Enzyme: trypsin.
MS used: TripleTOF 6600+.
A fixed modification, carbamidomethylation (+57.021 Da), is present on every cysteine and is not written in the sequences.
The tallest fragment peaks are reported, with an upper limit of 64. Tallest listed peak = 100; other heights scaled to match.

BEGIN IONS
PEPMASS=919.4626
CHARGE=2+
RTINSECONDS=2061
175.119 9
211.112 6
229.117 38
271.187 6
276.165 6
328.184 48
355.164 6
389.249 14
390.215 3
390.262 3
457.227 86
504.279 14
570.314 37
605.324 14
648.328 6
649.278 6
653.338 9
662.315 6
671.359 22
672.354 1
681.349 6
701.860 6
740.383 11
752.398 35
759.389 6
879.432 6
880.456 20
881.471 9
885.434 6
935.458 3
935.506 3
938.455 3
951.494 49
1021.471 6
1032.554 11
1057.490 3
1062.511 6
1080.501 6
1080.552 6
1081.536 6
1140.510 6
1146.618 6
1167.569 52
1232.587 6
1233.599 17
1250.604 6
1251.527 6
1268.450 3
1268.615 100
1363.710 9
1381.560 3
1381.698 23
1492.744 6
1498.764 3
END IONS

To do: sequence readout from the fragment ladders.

Converting the precursor at m/z 919.4626 (2+) to neutral mass gives 1836.911 Da.

y series, reading in from the C-terminus, initial value water plus a proton (19.018):
y1 175.119: +156.101 = R
y2 276.165: +101.046 = T
y3 389.249: +113.084 = L/I
y4 504.279: +115.030 = D
y5 605.324: +101.045 = T
y6 752.398: +147.074 = F
y7 880.456: +128.058 = Q
y8 951.494: +71.038 = A
y9 1080.552: +129.058 = E
y10 1167.569: +87.017 = S
y11 1268.615: +101.046 = T
y12 1381.698: +113.083 = L/I
Intact peptide (MH+) less the final y ion: 456.22 = residues left unassigned

With a proton (1.007) as the starting point, the b ladder from the N-terminus reads:
b2 229.117: +228.110 = tentatively D + L/I, or E + V, or M + P, order unknown
b3 328.184: +99.067 = V
b4 457.227: +129.043 = E
b5 570.314: +113.087 = L/I
b6 671.359: +101.045 = T
b ion 1233.599: +562.240 = residues left unassigned

So far the sequence reads {228.110}VELTSEAQFTDLTR, with masses in place of the unread parts. L stands for leucine or isoleucine, which have the same mass.

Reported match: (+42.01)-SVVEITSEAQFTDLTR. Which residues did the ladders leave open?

228.110 = (+42.01)-SV (calculated 228.111)
Total: 1836.911 Da calculated, 1836.911 Da from the precursor.

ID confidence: 99%
Matched peaks:
- y11, 1268.615
- b4, 457.227
- y10, 1167.569
- y8, 951.494
- b3, 328.184
- b2, 229.117
- b5, 570.314
- y6, 752.398
- y12, 1381.698
- b6, 671.359
- y7, 880.456
- b11, 1233.599
- y4, 504.279
- y3, 389.249
- y5, 605.324
- b7-H2O, 740.383
- b6-H2O, 653.338
- y1, 175.119
- y12-H2O, 1363.710
- y9, 1080.552
- y2, 276.165
- y9-H2O, 1062.511
- y11-H2O, 1250.604
- y13-H2O, 1492.744